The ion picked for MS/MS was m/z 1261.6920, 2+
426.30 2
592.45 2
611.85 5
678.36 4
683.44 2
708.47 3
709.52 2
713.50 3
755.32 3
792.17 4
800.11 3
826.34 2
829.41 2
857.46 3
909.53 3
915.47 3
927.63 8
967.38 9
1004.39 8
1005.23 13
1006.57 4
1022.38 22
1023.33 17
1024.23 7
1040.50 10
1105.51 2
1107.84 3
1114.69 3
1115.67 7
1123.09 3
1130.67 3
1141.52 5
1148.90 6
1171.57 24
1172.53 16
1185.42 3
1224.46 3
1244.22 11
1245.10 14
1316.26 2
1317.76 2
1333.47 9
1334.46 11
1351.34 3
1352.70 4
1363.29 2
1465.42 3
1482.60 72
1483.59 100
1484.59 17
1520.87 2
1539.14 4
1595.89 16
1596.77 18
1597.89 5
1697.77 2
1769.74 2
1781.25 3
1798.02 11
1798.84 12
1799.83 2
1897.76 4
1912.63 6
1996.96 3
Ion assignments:
708.47  b7-NH3
826.34  b8
909.53  b9-H2O
927.63  b9
967.38  y8
1022.38  b10-H2O
1023.33  b10-H2O 13C
1040.50  b10
1114.69  y9
1171.57  y10
1172.53  y10 13C
1482.60  y13
1595.89  y14
1596.77  y14 13C
1798.02  y16
1798.84  y16 13C
Candidates, best first: {"LQVGEVVTTIPTIGFNVE[+14.0157]TVTYK": "30%"}

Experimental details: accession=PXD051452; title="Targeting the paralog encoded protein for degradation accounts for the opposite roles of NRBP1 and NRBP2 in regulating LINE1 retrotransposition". The material is from Homo sapiens. The sample was digested using trypsin. MS2 resolution: low (0.5 m/z tolerance).